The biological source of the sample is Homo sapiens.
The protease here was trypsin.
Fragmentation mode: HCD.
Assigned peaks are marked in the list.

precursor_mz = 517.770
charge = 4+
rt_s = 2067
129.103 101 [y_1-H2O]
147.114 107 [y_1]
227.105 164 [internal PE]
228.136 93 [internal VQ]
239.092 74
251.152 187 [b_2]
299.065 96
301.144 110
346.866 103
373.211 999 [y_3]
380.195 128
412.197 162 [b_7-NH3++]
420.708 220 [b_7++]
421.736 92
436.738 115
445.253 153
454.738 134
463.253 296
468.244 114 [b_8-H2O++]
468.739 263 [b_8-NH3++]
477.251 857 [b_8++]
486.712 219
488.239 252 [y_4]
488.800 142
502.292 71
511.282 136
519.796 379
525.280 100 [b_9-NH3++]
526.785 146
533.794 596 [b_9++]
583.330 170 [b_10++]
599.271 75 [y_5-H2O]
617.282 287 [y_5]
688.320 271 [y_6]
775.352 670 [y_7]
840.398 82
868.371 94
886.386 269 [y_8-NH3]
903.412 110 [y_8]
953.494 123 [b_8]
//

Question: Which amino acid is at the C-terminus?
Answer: Lysine, i.e. K.

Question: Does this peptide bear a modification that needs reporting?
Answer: Yes, modified as follows: oxidation on M5.

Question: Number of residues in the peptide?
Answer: Number of residues: 18.

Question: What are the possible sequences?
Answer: LHKEM(ox)GQLIVQSAEDPEK (confidence 99%)

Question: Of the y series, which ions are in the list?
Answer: y1, y3, y4, y5, y6, y7 and y8.

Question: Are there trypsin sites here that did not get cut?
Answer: The number of missed sites is 1: after K3.

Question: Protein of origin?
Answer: DENN domain-containing protein 10 (DENND10, Q8TCE6), residues 275 to 292; it is shared, with other genes numbering 1.

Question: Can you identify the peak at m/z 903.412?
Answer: The annotation at m/z 903.412 is y_8, which stands for the last 8 residues (QSAEDPEK), charge 1+.